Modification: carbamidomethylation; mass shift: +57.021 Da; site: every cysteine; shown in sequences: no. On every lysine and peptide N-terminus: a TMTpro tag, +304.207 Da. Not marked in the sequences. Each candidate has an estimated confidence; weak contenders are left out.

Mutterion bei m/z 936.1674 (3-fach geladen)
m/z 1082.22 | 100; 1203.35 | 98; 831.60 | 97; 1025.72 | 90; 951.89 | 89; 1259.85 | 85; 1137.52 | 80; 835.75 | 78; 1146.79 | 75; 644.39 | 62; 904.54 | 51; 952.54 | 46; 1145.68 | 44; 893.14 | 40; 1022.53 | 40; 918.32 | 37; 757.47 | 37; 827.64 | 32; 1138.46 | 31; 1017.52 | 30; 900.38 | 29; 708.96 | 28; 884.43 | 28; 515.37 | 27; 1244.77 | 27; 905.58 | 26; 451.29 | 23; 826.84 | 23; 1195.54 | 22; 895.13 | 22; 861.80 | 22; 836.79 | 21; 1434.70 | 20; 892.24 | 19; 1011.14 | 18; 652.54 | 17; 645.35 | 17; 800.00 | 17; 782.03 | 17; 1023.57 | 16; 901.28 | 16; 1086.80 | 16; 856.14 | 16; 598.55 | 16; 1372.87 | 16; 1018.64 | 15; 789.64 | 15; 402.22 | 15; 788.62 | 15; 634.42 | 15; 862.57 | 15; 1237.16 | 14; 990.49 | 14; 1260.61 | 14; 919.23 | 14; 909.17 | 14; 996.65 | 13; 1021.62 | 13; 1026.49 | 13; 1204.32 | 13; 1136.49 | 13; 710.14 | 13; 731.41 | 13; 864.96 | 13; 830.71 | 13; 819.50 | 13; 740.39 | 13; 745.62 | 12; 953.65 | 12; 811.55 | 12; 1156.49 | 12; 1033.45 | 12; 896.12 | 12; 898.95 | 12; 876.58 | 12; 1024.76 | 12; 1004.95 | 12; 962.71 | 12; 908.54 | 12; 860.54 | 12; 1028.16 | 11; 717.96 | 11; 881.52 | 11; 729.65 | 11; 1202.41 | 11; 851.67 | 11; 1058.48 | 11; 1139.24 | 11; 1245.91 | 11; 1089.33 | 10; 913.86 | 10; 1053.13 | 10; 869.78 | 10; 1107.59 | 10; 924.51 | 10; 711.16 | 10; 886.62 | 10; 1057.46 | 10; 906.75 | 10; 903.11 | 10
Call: IANQCMDPSLQVQLFIEILNR (0.99)
Modifications: only the fixed ones; Monoisotopic mass: 2805.4842 Da; Precursor error: -1.4 ppm; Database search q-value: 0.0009; Source protein: Vacuolar protein sorting-associated protein 35 (VPS35, Q96QK1); Protein positions: 706-726; Order not shown by the fragments: I1-Q4, C5-M6, P8-L10, Q13-L14, N20-R21
Labelled peaks: 402.22 is y3, 515.37 is y4, 644.39 is y5, 757.47 is y6, 904.54 is y7, 1145.68 is y9, 1244.77 is y10, 1372.87 is y11, 835.75 is y14++, 893.14 is y15++, 731.41 is b4, 1022.53 is b6, 1137.52 is b7, 1434.70 is b10, 717.96 is b10++, 782.03 is b11++, 831.60 is b12++, 951.89 is b14++, 1025.72 is b15++, 1082.22 is b16++, 1146.79 is b17++, 1203.35 is b18++, 1259.85 is b19++, 886.62 is b13-H2O++ or y7-H2O, 645.35 is y5 M+1, 905.58 is y7 M+1, 1023.57 is b6 M+1, 1138.46 is b7 M+1, 1245.91 is y10 M+1

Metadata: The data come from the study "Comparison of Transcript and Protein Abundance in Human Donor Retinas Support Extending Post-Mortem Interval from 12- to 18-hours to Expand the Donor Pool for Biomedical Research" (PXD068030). Biological source: Homo sapiens. Experimental condition: material: retina (macular punch inferior to fovea); mixed in multiplex: post-mortem interval 12 h and 18 h, 7 donors; fraction: high pH fraction 33% acetonitrile. Digestion of the proteins employed trypsin. Recorded with CID fragmentation (instrument: Orbitrap Eclipse). Expect fragment mass errors of up to 0.5 m/z.